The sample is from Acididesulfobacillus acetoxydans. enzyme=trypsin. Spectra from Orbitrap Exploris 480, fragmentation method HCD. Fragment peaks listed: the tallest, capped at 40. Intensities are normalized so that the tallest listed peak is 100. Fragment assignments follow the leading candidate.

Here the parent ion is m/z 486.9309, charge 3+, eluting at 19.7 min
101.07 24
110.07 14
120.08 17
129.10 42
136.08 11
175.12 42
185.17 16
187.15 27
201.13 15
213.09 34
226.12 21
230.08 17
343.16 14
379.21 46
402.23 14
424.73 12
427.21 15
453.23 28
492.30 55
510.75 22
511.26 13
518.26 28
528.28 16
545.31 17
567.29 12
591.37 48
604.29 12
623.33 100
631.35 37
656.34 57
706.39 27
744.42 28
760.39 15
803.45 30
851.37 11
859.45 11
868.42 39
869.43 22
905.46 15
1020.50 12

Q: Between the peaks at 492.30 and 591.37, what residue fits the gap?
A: Measured gap 99.07 versus residue mass 99.07: a match to valine (V).

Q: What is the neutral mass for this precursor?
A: 1457.771 Da, from (m/z − 1.00728) × 3.

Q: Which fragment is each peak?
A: b5 at 656.34, y4 at 492.30, y5 at 591.37, y3 at 379.21, y1 at 175.12, b7 at 868.42, y7 at 803.45, y6 at 706.39, Q immonium at 101.07, F immonium at 120.08, b4 at 528.28, y7 2+ at 402.23, b4-NH3 at 511.26

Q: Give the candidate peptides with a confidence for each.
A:
  IREEQPDVIGFR - 99%
Probable second peptide in the scan: NDLLDVER (2+, m/z 487.25): b2 at 230.08, b3 at 343.16, y4 at 518.26, y5 at 631.35, y7 at 859.45